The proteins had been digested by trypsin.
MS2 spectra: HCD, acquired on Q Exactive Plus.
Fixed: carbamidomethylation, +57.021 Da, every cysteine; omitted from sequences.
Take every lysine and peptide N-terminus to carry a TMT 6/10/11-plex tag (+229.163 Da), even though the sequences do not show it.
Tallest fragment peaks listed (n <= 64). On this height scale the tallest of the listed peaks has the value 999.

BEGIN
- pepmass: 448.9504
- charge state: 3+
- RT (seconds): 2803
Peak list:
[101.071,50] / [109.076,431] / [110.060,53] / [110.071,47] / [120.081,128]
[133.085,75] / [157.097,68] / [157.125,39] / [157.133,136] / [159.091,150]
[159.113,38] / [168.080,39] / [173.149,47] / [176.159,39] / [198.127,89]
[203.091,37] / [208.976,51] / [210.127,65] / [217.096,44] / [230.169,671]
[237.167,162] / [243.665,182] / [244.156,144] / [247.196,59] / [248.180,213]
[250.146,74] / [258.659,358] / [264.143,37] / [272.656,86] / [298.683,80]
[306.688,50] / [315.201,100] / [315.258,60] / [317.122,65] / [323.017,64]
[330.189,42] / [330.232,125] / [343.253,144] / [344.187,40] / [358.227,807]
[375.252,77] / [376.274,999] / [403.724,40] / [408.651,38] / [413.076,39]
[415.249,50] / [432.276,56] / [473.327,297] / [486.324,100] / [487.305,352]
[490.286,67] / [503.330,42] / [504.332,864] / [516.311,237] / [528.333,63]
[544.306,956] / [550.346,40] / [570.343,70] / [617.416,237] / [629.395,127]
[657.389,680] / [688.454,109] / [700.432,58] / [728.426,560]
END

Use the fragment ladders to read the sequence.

A precursor at m/z 448.9504 with charge 3+ means a neutral mass of 1343.829 Da.

From a start of water plus a proton (19.018), the y ions read from the C-terminal end:
y1 376.274: +357.256 = K(+229.16)
y2 504.332: +128.058 = Q
y3 617.416: +113.084 = L/I
y4 688.454: +71.038 = A
Spacing between the final y ion and MH+: 656.38 = an unread stretch

b ions, from the N-terminus, starting at a proton (1.007):
b1 358.227: +357.220 = Q with the terminal +229.16
b2 544.306: +186.079 = W
b3 657.389: +113.083 = L/I
b4 728.426: +71.037 = A
From the last b ion to the whole peptide (MH+, less water): 598.40 = an unread stretch

The peptide in the match is QWLAIQK, at 1343.833 Da by calculation. The masses do not tell L from I, so that choice is not read from the ladders.

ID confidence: confident, 99%
Explained peaks:
101.07  immonium Q
159.09  immonium W
230.17  intact tag
244.16  y2-NH3^2
330.23  a1
358.23  b1
376.27  y1
486.32  y2-H2O
487.31  y2-NH3
504.33  y2
516.31  a2
544.31  b2
617.42  y3
629.40  a3
657.39  b3
688.45  y4
700.43  a4
728.43  b4